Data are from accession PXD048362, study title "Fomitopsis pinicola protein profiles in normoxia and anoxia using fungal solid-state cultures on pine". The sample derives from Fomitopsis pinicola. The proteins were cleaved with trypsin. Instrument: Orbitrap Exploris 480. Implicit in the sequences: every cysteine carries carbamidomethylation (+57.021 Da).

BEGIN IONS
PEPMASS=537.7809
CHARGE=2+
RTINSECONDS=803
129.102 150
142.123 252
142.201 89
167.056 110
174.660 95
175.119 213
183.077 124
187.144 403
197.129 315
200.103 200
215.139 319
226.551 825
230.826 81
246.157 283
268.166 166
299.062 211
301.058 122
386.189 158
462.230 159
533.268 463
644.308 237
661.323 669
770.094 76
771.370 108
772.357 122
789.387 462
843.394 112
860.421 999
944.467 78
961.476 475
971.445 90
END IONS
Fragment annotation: [(175.119, "y1+"), (187.144, "a2+"), (197.129, "b2-H2O+"), (200.103, "internal-AQ"), (215.139, "b2+"), (246.157, "y2+"), (268.166, "b3-H2O+"), (386.189, "y7-H2O++"), (462.230, "y4+"), (533.268, "y5+"), (661.323, "y6+"), (771.370, "y7-H2O+"), (772.357, "y7-NH3+"), (789.387, "y7+"), (843.394, "y8-NH3+"), (860.421, "y8+"), (961.476, "y9+")]
Top hit: ITAQQASEAR [99%]
Monoisotopic mass: 1073.5465 Da; Intensity explained: 69%; Bonds covered: 8 of 9; Protein match: 3-hydroxybutyryl-CoA dehydrogenase (FOMPIDRAFT_132291, S8ECS8); Residues: 64-73; Order not fixed by the main ion series: S7-E8